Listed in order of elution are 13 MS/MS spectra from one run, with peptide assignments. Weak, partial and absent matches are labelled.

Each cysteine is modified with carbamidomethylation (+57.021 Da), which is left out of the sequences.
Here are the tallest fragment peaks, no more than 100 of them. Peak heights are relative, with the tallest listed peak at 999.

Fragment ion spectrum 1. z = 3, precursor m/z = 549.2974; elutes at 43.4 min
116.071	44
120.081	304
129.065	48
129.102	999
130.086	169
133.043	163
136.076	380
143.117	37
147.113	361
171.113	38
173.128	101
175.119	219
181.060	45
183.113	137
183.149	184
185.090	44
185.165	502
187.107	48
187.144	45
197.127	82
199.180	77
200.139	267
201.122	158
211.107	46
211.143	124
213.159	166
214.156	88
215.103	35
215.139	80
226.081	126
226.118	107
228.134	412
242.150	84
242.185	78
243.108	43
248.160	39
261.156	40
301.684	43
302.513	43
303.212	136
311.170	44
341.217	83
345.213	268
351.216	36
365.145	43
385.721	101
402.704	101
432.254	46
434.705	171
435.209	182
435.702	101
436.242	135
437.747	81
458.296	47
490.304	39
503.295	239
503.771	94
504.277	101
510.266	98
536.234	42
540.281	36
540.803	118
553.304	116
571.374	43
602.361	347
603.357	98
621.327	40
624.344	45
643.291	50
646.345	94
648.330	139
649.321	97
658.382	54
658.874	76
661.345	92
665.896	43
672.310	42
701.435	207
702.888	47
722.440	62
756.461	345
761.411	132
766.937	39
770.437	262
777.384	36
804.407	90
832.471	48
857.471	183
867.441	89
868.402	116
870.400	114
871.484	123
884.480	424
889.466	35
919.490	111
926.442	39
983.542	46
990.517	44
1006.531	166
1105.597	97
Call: QNSPIVSSMVVAEKR selected as M+1
How sure: firm, 99%
Next best: none
Mods: none
Matched intensity: 19%
Protein's organism: Nasonia vitripennis
Observed mass: 1644.870 Da (M+1 peak)
Ions assigned: 175.119 -> y1; 303.212 -> y2; 432.254 -> y3; 503.295 -> y4; 602.361 -> y5; 301.684 -> y5^2; 701.435 -> y6; 351.216 -> y6^2; 832.471 -> y7; 919.490 -> y8; 1006.531 -> y9; 503.771 -> y9^2; 1105.597 -> y10; 553.304 -> y10^2; 658.382 -> y12^2; 243.108 -> b2; 540.281 -> b5; 226.081 -> b2-NH3; 621.327 -> b6-H2O; 926.442 -> b9-H2O; 504.277 -> y9^2 isotope

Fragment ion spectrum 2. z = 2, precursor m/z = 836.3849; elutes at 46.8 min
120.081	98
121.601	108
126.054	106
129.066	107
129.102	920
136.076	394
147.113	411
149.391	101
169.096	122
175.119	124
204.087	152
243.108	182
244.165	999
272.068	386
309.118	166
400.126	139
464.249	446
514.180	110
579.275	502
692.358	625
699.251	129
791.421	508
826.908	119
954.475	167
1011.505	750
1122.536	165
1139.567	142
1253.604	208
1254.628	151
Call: ECQNQGYVIDGYPK selected as M+1
How sure: firm, 99%
Next best: none
Mods: only the fixed ones
Matched intensity: 84%
Protein's organism: Nasonia vitripennis
Observed mass: 1670.755 Da (M+1 peak)
Ions assigned: 147.113 -> y1; 244.165 -> y2; 464.249 -> y4; 579.275 -> y5; 692.358 -> y6; 791.421 -> y7; 954.475 -> y8; 1011.505 -> y9; 1139.567 -> y10; 1253.604 -> y11; 129.102 -> y1-H2O; 1122.536 -> y10-NH3; 272.068 -> b2-H2O; 400.126 -> b3-H2O; 514.180 -> b4-H2O; 699.251 -> b6-H2O; 243.108 -> internal QN; 136.076 -> imm Y

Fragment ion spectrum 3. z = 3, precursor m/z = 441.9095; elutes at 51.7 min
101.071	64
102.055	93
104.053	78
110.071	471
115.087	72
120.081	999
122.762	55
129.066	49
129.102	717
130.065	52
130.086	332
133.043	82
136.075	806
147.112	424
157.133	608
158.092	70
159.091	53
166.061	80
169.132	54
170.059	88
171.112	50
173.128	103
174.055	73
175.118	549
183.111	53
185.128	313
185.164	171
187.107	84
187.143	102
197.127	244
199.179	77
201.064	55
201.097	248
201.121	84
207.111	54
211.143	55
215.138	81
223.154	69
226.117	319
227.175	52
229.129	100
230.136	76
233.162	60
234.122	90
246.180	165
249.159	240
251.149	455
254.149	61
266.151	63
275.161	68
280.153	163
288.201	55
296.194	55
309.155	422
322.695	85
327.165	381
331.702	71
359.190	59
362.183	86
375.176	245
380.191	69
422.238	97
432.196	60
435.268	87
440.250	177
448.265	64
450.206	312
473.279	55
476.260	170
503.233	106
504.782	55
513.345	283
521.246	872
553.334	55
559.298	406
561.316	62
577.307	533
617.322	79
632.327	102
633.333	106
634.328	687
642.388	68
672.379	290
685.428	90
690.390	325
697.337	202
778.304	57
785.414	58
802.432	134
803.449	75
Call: IHPQTIIAGW[+31.9898]R
How sure: good, 90%
Next best: none
Mods: dioxidation on W10
Matched intensity: 42%
Protein's organism: Nasonia vitripennis
Observed mass: 1322.707 Da
Ions assigned: 175.118 -> y1; 450.206 -> y3; 521.246 -> y4; 634.328 -> y5; 251.149 -> b2; 476.260 -> b4; 577.307 -> b5; 690.390 -> b6; 158.092 -> y1-NH3; 375.176 -> y2-H2O; 432.196 -> y3-H2O; 503.233 -> y4-H2O; 309.155 -> y5-NH3^2; 559.298 -> b5-H2O; 280.153 -> b5-H2O^2; 672.379 -> b6-H2O; 223.154 -> a2; 448.265 -> a4; 327.165 -> internal PQT; 440.250 -> internal PQTI; 553.334 -> internal PQTII; 101.071 -> imm Q; 110.071 -> imm H; 159.091 -> imm W

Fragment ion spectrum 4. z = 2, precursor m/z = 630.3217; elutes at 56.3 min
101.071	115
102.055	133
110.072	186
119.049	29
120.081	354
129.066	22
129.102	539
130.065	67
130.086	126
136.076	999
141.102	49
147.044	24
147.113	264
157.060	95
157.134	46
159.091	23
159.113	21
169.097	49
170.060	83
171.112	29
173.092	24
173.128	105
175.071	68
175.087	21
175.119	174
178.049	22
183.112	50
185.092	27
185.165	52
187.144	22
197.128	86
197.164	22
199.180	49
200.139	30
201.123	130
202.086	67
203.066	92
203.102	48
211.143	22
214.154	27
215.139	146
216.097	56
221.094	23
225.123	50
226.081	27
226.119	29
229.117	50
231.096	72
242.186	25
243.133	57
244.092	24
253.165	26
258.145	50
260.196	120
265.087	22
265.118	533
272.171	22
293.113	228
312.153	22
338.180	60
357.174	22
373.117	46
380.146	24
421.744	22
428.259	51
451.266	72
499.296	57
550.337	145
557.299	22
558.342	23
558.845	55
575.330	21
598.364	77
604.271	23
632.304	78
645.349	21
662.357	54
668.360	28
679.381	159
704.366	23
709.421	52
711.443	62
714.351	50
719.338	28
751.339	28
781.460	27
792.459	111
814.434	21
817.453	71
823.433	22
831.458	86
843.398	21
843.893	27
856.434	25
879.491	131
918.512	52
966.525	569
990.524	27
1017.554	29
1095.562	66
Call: YESSLEVIYR selected as M+1
How sure: firm, 99%
Next best: none
Mods: none
Matched intensity: 40%
Observed mass: 1258.629 Da (M+1 peak)
Ions assigned: 175.119 -> y1; 338.180 -> y2; 451.266 -> y3; 550.337 -> y4; 679.381 -> y5; 792.459 -> y6; 879.491 -> y7; 966.525 -> y8; 1095.562 -> y9; 293.113 -> b2; 380.146 -> b3; 662.357 -> y5-NH3; 265.118 -> a2; 102.055 -> imm E; 136.076 -> imm Y

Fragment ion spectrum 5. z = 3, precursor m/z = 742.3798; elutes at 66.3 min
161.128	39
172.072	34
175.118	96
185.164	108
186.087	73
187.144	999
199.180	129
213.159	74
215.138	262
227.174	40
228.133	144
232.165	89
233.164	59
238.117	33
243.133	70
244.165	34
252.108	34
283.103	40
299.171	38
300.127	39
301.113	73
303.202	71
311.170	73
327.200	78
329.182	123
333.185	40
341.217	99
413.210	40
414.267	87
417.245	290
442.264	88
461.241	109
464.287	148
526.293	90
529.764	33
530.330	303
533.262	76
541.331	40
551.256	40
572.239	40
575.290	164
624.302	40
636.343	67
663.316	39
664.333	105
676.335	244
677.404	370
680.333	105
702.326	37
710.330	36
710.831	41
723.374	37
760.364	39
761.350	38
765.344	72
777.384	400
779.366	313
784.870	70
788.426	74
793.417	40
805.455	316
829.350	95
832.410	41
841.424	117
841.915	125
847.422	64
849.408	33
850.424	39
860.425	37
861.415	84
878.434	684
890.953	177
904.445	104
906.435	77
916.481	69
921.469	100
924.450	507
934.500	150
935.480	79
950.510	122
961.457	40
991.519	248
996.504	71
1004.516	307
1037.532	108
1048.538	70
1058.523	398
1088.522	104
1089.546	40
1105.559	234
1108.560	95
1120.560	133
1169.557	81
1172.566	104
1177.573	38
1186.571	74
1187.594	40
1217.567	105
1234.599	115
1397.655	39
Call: LINANPYGNGTAIFTTNGASAR selected as M+2
How sure: firm, 98%
Next best: none
Mods: none
Matched intensity: 22%
Observed mass: 2224.118 Da (M+2 peak)
Ions assigned: 175.118 -> y1; 333.185 -> y3; 461.241 -> y5; 575.290 -> y6; 676.335 -> y7; 777.384 -> y8; 924.450 -> y9; 1037.532 -> y10; 1108.560 -> y11; 849.408 -> y17^2; 906.435 -> y18^2; 227.174 -> b2; 341.217 -> b3; 526.293 -> b5; 1186.571 -> b12; 760.364 -> y8-NH3; 710.831 -> y15-NH3^2; 996.504 -> b10-H2O; 1169.557 -> b12-NH3; 199.180 -> a2; 299.171 -> internal INA; 300.127 -> internal NAN; 413.210 -> internal INAN

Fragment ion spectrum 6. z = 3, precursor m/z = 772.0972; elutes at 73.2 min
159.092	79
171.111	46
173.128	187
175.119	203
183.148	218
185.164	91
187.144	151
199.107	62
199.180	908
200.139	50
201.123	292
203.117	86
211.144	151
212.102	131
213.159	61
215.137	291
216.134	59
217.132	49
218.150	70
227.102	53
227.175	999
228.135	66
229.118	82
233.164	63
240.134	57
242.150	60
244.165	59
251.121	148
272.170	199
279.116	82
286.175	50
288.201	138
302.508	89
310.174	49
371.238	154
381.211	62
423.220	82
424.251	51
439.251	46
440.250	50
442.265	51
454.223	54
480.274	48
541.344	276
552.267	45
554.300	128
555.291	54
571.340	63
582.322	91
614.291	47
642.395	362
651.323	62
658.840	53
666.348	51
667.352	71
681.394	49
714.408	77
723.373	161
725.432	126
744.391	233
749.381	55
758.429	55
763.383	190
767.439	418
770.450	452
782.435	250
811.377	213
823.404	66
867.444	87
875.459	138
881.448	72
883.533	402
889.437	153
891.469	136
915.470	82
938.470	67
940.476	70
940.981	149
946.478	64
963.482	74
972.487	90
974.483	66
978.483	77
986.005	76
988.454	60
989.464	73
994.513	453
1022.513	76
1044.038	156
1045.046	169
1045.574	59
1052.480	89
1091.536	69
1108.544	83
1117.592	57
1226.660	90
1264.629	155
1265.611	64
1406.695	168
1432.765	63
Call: IIVPINEKGPINTITDDVYAK selected as M+1
How sure: good, 90%
Next best: none
Mods: none
Matched intensity: 30%
Protein's organism: Nasonia vitripennis
Observed mass: 2313.270 Da (M+1 peak)
Ions assigned: 218.150 -> y2; 381.211 -> y3; 480.274 -> y4; 811.377 -> y7; 1406.695 -> y13; 889.437 -> y16^2; 994.513 -> y18^2; 1044.038 -> y19^2; 227.175 -> b2; 200.139 -> y2-H2O; 201.123 -> y2-NH3; 454.223 -> y8-NH3^2; 666.348 -> y12-H2O^2; 823.404 -> y15-H2O^2; 986.005 -> y18-NH3^2; 199.180 -> a2; 424.251 -> internal VPIN; 442.265 -> internal INTI; 582.322 -> internal PINEK

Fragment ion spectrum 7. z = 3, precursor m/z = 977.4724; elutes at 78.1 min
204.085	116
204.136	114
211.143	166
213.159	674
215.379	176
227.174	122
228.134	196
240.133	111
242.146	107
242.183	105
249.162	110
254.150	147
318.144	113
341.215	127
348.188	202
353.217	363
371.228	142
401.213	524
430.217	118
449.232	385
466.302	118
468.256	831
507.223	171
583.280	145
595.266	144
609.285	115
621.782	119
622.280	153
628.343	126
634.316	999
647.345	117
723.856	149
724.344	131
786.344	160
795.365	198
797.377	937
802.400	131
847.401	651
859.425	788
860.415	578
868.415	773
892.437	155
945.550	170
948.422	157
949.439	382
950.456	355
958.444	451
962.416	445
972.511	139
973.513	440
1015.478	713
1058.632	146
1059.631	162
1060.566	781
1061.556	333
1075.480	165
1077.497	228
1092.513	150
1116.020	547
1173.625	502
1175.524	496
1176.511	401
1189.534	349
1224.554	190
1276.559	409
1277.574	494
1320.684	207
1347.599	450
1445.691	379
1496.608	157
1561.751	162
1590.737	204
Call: YTAKPLVATIFDGGM[+15.9949]ATCFAYGQTGSGK selected as M+2
How sure: good, 90%
Next best: none
Mods: oxidation on M15
Matched intensity: 28%
Observed mass: 2929.395 Da (M+2 peak)
Ions assigned: 204.136 -> y2; 348.188 -> y4; 449.232 -> y5; 634.316 -> y7; 797.377 -> y8; 868.415 -> y9; 1015.478 -> y10; 1175.524 -> y11; 1276.559 -> y12; 1347.599 -> y13; 945.550 -> b9; 1058.632 -> b10; 1224.554 -> y24-NH3^2; 318.144 -> b3-H2O; 1059.631 -> b10 isotope

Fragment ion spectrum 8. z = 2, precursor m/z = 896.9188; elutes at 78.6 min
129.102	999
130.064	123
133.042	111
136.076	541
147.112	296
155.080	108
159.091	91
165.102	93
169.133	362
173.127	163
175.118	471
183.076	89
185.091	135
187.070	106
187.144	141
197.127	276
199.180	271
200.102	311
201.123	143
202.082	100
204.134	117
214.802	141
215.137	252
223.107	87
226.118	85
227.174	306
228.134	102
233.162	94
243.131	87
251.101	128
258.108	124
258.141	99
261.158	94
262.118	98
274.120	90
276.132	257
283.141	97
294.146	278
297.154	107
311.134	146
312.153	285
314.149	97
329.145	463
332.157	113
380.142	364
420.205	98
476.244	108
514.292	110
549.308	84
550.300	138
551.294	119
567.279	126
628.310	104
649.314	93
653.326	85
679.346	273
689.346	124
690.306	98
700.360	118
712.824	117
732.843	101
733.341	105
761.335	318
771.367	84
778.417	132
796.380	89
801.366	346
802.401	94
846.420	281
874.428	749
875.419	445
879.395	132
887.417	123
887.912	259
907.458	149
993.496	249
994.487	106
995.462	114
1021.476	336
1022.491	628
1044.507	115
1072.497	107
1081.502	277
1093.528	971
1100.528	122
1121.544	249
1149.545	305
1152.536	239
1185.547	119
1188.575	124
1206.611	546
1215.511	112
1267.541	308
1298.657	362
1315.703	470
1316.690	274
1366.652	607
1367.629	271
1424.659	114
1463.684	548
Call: QAEPVDAWNDVFDASK selected as M+1
How sure: firm, 99%
Next best: none
Mods: none
Matched intensity: 24%
Protein's organism: Nasonia vitripennis
Observed mass: 1791.823 Da (M+1 peak)
Ions assigned: 147.112 -> y1; 420.205 -> y4; 567.279 -> y5; 1081.502 -> y9; 1152.536 -> y10; 1267.541 -> y11; 1366.652 -> y12; 1463.684 -> y13; 200.102 -> b2; 329.145 -> b3; 129.102 -> y1-H2O; 649.314 -> y6-NH3; 183.076 -> b2-NH3; 311.134 -> b3-H2O; 879.395 -> b8-H2O; 887.417 -> precursor-H2O^2; 887.912 -> precursor-NH3^2; 159.091 -> imm W

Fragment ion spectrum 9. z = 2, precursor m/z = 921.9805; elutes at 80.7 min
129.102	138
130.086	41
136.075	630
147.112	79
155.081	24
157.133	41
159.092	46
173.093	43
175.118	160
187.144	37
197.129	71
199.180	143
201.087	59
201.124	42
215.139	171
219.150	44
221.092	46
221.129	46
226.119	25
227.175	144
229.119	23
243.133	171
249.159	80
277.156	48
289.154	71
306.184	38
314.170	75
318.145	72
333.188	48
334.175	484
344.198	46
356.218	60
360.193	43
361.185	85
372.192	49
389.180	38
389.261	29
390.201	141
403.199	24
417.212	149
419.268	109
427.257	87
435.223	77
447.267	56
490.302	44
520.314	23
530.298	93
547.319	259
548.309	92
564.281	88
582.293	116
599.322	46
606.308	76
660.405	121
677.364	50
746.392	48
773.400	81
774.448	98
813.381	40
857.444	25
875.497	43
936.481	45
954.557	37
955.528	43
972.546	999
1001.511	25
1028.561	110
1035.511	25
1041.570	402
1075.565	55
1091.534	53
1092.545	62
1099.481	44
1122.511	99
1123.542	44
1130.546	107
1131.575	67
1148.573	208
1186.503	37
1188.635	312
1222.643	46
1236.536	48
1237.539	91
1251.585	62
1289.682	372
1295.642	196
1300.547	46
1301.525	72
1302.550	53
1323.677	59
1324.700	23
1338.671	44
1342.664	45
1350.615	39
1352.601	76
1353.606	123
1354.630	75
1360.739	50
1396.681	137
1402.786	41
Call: LGYLTFCP[+15.9949]TNLGTTIR
How sure: fair, 75%
Next best: something unlisted (speculative, 25%)
Observed mass: 1841.946 Da
Ions assigned: 175.118 -> y1; 490.302 -> y4; 547.319 -> y5; 660.405 -> y6; 774.448 -> y7; 875.497 -> y8; 1148.573 -> y10; 1295.642 -> y11; 1396.681 -> y12; 334.175 -> b3; 447.267 -> b4; 548.309 -> b5; 746.392 -> y13-H2O^2; 530.298 -> b5-H2O; 677.364 -> b6-H2O; 306.184 -> a3; 419.268 -> a4; 520.314 -> a5; 435.223 -> internal GYLT; 136.075 -> imm Y

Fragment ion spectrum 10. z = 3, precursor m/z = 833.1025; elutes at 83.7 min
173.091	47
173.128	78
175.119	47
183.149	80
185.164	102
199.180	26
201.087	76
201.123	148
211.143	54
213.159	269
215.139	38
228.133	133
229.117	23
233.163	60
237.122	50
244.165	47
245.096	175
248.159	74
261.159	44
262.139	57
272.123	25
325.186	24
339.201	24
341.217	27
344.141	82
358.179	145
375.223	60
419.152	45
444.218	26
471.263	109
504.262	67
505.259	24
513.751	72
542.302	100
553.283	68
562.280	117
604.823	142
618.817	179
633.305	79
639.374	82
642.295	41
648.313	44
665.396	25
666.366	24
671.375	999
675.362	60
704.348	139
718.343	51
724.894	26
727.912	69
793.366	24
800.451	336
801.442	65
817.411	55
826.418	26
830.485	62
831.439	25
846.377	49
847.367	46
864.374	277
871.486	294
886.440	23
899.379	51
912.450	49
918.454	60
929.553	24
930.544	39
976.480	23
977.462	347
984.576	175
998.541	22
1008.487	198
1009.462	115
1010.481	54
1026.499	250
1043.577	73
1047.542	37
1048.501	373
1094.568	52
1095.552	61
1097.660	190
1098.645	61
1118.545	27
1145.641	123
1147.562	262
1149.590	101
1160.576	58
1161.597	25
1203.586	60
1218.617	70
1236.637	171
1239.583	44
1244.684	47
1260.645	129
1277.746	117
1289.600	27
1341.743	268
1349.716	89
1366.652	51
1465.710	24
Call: EAALNYHLNPLIVALCAEEIDK selected as M+1
How sure: firm, 99%
Next best: none
Mods: only the fixed ones
Matched intensity: 35%
Protein's organism: Nasonia vitripennis
Observed mass: 2496.286 Da (M+1 peak)
Ions assigned: 262.139 -> y2; 375.223 -> y3; 504.262 -> y4; 633.305 -> y5; 704.348 -> y6; 864.374 -> y7; 977.462 -> y8; 1048.501 -> y9; 1147.562 -> y10; 1260.645 -> y11; 201.087 -> b2; 272.123 -> b3; 912.450 -> b8; 1026.499 -> b9; 513.751 -> b9^2; 562.280 -> b10^2; 1236.637 -> b11; 618.817 -> b11^2; 1349.716 -> b12; 675.362 -> b12^2; 724.894 -> b13^2; 1047.542 -> y18-H2O^2; 1008.487 -> b9-H2O; 1009.462 -> b9-NH3; 1218.617 -> b11-H2O; 666.366 -> b12-H2O^2; 173.091 -> a2; 325.186 -> internal LNP

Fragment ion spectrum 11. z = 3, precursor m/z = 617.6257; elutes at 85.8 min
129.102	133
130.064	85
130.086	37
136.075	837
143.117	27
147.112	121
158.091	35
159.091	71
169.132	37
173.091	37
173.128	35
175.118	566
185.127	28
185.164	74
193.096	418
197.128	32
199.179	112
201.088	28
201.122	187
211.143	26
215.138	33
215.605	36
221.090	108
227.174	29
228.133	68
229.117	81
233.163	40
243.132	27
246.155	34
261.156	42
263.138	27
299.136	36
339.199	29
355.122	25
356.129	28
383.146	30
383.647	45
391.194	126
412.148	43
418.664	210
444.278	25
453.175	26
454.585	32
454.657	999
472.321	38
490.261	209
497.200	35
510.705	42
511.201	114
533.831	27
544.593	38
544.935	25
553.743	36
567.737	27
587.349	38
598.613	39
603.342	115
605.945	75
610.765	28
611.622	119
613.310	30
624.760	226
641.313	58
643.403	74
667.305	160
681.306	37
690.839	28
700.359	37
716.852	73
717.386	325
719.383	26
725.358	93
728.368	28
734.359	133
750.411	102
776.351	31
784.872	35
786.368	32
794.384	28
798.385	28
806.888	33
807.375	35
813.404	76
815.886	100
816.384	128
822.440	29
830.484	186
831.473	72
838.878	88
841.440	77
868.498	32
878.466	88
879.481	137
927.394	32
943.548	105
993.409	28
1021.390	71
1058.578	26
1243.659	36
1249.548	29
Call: GYYSVGQDIINLVTDR with a calcium ion in place of two protons (+37.947 Da); the site is not settled
How sure: good, 90%
Next best: none
Observed mass: 1849.855 Da
Ions assigned: 175.118 -> y1; 391.194 -> y3; 490.261 -> y4; 603.342 -> y5; 717.386 -> y6; 830.484 -> y7; 943.548 -> y8; 641.313 -> y11^2; 690.839 -> y12^2; 734.359 -> y13^2; 815.886 -> y14^2; 598.613 -> y15^3; 221.090 -> b2; 1021.390 -> b9; 158.091 -> y1-NH3; 700.359 -> y6-NH3; 725.358 -> y13-H2O^2; 806.888 -> y14-H2O^2; 807.375 -> y14-NH3^2; 453.175 -> b4-H2O; 193.096 -> a2; 611.622 -> precursor-H2O^3; 173.128 -> internal VT-CO; 199.179 -> internal II-CO; 201.122 -> internal VT; 227.174 -> internal II; 228.133 -> internal IN; 136.075 -> imm Y; 816.384 -> y14^2 isotope

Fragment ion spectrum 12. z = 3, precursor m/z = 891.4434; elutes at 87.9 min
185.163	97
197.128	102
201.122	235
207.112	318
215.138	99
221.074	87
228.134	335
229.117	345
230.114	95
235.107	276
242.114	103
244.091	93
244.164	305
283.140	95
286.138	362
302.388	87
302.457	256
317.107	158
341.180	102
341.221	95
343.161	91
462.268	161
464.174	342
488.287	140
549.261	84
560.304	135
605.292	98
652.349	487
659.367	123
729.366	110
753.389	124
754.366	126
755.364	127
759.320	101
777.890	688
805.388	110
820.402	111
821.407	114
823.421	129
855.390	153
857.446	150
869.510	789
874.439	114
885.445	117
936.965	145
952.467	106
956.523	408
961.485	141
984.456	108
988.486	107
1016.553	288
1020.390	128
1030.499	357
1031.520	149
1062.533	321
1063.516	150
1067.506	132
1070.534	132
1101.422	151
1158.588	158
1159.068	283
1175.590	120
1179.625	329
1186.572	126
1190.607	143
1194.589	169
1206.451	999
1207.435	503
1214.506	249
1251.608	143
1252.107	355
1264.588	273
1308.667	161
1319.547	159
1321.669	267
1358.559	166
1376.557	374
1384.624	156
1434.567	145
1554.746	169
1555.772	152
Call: AVDAGSIWINGYDLLTAHTPFGGFK plus a sodium ion in place of a proton (+21.982 Da), site not determined
How sure: tentative, 40%
Next best: something unlisted (tentative, 60%)
Observed mass: 2671.308 Da
Ions assigned: 652.349 -> y6; 753.389 -> y7; 961.485 -> y9; 1062.533 -> y10; 936.965 -> y17^2; 1158.588 -> y21^2; 1251.608 -> y23^2; 286.138 -> b3; 1384.624 -> b13; 1067.506 -> b11-NH3; 885.445 -> precursor-H2O^3; 1252.107 -> y23^2 isotope

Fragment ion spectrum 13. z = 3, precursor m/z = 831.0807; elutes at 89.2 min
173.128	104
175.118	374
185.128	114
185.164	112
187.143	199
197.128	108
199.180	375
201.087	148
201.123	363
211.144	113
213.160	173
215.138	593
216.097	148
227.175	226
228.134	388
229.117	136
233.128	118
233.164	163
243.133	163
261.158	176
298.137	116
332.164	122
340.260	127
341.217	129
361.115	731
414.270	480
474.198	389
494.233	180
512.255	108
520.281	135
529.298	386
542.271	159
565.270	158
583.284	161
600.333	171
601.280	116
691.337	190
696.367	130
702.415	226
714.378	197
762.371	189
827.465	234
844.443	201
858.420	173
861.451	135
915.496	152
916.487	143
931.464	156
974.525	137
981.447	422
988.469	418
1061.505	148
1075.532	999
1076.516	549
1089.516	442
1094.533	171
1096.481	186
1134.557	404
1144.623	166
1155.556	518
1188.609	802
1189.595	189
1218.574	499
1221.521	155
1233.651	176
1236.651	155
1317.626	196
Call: ELWTAILMSQVETGTPYM[+15.9949]LYK selected as M+1
How sure: good, 85%
Next best: something unlisted (speculative, 15%)
Mods: oxidation on M18
Matched intensity: 21%
Protein's organism: Nasonia vitripennis
Observed mass: 2490.220 Da (M+1 peak)
Ions assigned: 931.464 -> y7; 988.469 -> y8; 1089.516 -> y9; 1218.574 -> y10; 1317.626 -> y11; 243.133 -> b2; 714.378 -> b6; 827.465 -> b7; 601.280 -> y10-NH3^2; 512.255 -> b4-H2O; 583.284 -> b5-H2O; 696.367 -> b6-H2O; 215.138 -> a2; 332.164 -> internal LMS

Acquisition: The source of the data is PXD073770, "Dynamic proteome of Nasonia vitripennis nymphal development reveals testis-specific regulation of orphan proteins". Organism: Nasonia vitripennis. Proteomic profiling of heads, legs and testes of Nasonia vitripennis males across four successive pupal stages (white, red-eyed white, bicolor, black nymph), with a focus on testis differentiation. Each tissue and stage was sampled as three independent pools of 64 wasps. Proteolytic enzyme: trypsin. Instrument = Q Exactive HF.